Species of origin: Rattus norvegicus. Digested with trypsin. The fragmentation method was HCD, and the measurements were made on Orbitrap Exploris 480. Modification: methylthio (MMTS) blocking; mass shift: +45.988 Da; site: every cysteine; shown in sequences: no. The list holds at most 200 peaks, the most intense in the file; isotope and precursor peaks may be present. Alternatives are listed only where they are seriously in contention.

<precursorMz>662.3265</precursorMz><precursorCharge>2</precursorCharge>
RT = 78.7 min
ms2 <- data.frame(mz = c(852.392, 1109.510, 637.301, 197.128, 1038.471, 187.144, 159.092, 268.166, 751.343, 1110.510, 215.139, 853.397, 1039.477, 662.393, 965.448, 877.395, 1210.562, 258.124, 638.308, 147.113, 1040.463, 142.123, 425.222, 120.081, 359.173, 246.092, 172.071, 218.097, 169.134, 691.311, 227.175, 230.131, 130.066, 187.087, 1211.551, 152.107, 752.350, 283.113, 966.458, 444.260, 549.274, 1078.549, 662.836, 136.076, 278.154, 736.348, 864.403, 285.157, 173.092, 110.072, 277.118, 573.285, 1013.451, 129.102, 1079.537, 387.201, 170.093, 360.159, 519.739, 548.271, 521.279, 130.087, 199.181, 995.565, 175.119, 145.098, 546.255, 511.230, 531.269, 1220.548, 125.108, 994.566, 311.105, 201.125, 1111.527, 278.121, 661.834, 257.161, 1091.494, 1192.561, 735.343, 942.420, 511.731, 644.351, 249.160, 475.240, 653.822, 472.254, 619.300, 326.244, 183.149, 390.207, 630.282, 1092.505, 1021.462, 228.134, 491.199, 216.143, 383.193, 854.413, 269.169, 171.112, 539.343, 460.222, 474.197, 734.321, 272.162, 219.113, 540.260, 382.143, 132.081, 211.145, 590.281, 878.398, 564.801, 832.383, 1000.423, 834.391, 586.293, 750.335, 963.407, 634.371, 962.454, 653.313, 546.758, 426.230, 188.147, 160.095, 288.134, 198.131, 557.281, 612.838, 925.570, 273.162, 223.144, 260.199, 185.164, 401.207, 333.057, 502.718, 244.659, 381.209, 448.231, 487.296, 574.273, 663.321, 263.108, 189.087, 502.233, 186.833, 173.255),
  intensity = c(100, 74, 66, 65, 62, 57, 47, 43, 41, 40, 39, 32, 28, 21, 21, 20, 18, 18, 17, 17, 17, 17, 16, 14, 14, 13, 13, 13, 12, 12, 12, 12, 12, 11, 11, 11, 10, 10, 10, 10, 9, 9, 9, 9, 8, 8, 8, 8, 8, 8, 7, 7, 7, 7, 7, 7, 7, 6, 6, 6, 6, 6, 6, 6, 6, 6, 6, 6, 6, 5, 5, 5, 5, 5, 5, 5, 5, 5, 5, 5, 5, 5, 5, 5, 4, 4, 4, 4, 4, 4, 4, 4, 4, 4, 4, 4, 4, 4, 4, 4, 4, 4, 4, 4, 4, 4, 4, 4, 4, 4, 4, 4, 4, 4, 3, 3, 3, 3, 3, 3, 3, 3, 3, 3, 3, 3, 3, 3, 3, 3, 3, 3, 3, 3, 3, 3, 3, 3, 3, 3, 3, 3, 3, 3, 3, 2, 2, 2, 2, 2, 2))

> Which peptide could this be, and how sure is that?
LTAWTNPDFMK [99%]

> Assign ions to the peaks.
120.081 [F immonium] | 129.102 [y1-H2O] | 130.087 [y1-NH3] | 145.098 [int TA-CO] | 147.113 [y1] | 159.092 [W immonium] | 160.095 [W immonium M+1] | 173.092 [int TA] | 187.144 [a2] | 188.147 [a2 M+1] | 197.128 [b2-H2O] | 198.131 [b2-H2O M+1] | 215.139 [b2] | 216.143 [b2 M+1] | 230.131 [int AW-CO] | 258.124 [int AW] | 268.166 [b3-H2O] | 269.169 [b3-H2O M+1] | 278.154 [y2] | 288.134 [int WT] | 359.173 [int TAW] | 425.222 [y3] | 444.260 [a4] | 460.222 [int TAWT] | 472.254 [b4] | 474.197 [int NPDF] | 491.199 [int PDFM] | 511.230 [y8-NH3++] | 511.731 [y8-NH3++ M+1] | 519.739 [y8++] | 546.255 [y9-H2O++] | 546.758 [y9-H2O++ M+1] | 637.301 [y5] | 638.308 [y5 M+1] | 653.313 [parent-H2O++] | 734.321 [y6-NH3] | 751.343 [y6] | 752.350 [y6 M+1] | 852.392 [y7] | 853.397 [y7 M+1] | 1038.471 [y8] | 1039.477 [y8 M+1] | 1091.494 [y9-H2O] | 1092.505 [y9-H2O M+1] | 1109.510 [y9] | 1110.510 [y9 M+1] | 1210.562 [y10]

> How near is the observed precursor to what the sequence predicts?
Error in ppm: +4.2 (calculated m/z 662.3237).